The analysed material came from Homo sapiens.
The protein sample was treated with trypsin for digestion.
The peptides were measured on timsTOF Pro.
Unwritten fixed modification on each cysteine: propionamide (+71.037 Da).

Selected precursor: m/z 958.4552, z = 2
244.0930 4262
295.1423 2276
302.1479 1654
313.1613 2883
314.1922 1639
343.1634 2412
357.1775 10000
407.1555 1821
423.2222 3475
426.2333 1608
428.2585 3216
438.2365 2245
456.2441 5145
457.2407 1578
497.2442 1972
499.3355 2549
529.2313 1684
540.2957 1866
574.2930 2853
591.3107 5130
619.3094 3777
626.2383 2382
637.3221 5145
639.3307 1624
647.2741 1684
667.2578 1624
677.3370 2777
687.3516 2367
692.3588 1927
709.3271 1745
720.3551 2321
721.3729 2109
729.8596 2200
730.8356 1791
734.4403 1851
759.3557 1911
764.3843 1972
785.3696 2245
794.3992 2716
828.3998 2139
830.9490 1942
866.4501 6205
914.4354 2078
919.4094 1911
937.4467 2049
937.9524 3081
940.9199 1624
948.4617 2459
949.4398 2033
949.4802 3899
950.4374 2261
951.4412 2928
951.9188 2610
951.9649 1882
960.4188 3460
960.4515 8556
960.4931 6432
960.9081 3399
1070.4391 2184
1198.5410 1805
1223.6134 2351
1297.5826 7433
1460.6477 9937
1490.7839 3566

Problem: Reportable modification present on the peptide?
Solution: Yes, the peptide is modified: citrullination on R12.

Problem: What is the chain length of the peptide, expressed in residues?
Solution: Residues: 17.

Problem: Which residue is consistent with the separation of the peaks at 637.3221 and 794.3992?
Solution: Difference 157.0771, in line with arginine (R) with citrullination (residue mass 157.0851).

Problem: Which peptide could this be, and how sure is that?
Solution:
- GGELVYTDSEAR[Deamidated]DVFEK - highly likely, 90%

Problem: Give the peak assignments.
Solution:
423.2222,y3
637.3221,y5
794.3992,y6
1297.5826,y11
1460.6477,y12
730.8356,y12++
244.0930,b3
357.1775,b4
456.2441,b5
619.3094,b6
720.3551,b7
828.3998,y14-NH3++
438.2365,b5-H2O
591.3107,a6
692.3588,a7
949.4398,prec-H2O++

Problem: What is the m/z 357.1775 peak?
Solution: Peak at m/z 357.1775, assigned b4: the first 4 residues (GGEL), charge 1+.

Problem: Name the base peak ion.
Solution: m/z 357.1775: b4, the first 4 residues (GGEL), charge 1+.

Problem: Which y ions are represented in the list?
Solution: y3, y5, y6, y11 and y12.